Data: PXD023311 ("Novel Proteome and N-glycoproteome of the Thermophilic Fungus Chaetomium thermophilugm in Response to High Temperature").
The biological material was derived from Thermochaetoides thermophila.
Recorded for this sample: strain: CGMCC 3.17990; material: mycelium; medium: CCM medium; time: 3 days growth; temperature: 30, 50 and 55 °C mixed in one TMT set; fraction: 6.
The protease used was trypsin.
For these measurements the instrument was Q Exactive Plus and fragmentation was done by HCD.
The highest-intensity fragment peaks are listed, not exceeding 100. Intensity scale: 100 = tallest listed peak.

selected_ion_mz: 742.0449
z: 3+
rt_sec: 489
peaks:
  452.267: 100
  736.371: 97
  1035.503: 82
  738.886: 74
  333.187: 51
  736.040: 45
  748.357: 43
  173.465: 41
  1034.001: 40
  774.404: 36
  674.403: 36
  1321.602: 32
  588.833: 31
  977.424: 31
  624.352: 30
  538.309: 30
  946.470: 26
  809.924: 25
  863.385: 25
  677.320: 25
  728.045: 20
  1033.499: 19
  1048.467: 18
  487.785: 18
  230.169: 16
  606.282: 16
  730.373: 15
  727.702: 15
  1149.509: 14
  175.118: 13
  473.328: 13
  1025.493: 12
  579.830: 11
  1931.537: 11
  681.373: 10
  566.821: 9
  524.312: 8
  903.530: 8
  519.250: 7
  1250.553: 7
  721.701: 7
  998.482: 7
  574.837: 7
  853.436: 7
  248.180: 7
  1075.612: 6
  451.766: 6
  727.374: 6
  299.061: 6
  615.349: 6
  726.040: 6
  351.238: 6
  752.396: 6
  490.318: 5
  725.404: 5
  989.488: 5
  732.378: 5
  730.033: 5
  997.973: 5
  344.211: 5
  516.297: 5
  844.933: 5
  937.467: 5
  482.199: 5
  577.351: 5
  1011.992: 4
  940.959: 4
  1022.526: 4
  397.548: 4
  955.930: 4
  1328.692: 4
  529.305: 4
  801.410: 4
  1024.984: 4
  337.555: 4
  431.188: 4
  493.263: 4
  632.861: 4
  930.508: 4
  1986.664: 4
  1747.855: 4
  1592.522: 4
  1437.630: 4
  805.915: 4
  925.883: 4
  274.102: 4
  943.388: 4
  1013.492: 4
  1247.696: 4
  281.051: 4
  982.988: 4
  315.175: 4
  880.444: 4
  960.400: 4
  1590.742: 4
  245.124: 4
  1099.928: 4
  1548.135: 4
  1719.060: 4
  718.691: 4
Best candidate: (tmt)-NK(tmt)SDATTANDAASAN(deam)ASR (confidence 99%)
Modified residues: a TMT 6/10/11-plex tag on the N-terminus, a TMT 6/10/11-plex tag on K2 and deamidation on N15; Formula: C83[13C]8H152N26[15N]2O36; Monoisotopic mass: 2223.1133 Da; Intensity explained: 65%; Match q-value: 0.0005; Species: Chaetomium thermophilum; Precursor neutral mass: 2223.113 Da; Order not fixed by the main ion series: S3-D4, A14-N15, A16-S17
Fragment annotation:
- 175.118: y1
- 333.187: y3
- 519.250: y5
- 606.282: y6
- 677.320: y7
- 748.357: y8
- 863.385: y9
- 977.424: y10
- 1048.467: y11
- 1149.509: y12
- 1250.553: y13
- 1321.602: y14
- 940.959: y17++
- 344.211: b1
- 351.238: b2++
- 903.530: b4
- 452.267: b4++
- 487.785: b5++
- 1075.612: b6
- 538.309: b6++
- 588.833: b7++
- 1247.696: b8
- 624.352: b8++
- 681.373: b9++
- 738.886: b10++
- 774.404: b11++
- 809.924: b12++
- 853.436: b13++
- 946.470: b15++
- 245.124: y2-NH3
- 315.175: y3-H2O
- 431.188: y4-NH3
- 960.400: y10-NH3
- 529.305: b6-H2O++
- 579.830: b7-H2O++
- 615.349: b8-H2O++
- 730.373: b10-NH3++
- 801.410: b12-NH3++
- 844.933: b13-NH3++
- 880.444: b14-NH3++
- 937.467: b15-H2O++
- 736.040: precursor-H2O+++
- 736.371: precursor-NH3+++
- 274.102: int(SDA)
- 230.169: cleaved tag